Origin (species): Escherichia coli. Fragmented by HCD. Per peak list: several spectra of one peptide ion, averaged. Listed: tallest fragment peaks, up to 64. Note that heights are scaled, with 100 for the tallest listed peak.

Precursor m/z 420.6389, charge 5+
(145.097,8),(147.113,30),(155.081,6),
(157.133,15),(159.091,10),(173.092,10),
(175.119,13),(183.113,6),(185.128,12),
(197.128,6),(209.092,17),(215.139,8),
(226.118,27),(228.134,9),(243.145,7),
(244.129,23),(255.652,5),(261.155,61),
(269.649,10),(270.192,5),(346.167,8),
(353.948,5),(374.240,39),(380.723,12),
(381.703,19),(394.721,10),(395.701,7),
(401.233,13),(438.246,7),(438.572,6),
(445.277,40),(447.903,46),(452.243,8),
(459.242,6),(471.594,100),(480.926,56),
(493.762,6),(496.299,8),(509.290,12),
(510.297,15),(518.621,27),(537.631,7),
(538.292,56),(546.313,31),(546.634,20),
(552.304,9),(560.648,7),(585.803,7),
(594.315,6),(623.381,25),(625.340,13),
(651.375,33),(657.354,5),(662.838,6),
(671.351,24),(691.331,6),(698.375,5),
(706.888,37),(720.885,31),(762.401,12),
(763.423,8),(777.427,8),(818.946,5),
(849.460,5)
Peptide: RLMHIHENRPGVLTALNK (confidence 0.99)
Intensity explained: 61% | From protein: D-3-phosphoglycerate dehydrogenase (serA, P0A9T0) | Taxon: Escherichia coli | Residues whose order the peaks leave open: R1-L2, N8-R9, P10-G11
Annotated peaks: {"145.097": "TA-28 internal", "147.113": "y1", "155.081": "PG internal", "157.133": "AL-28 internal", "173.092": "TA internal", "185.128": "AL internal", "197.128": "LT-18 internal", "215.139": "LT internal", "228.134": "LN internal", "243.145": "y2-18", "244.129": "y2-17", "261.155": "y2", "269.649": "b4(2+)", "270.192": "b2", "374.240": "y3", "394.721": "b6(2+)", "401.233": "b3", "445.277": "y4", "447.903": "b11(3+)", "459.242": "b7(2+)", "480.926": "b12(3+)", "510.297": "a4", "518.621": "b13(3+)", "538.292": "b4", "552.304": "b14(3+)", "585.803": "b9-17(2+)", "594.315": "b9(2+)", "623.381": "a5", "651.375": "b5", "662.838": "b11-17(2+)", "671.351": "b11(2+)", "720.885": "b12(2+)", "777.427": "b13(2+)", "818.946": "b14-18(2+)"}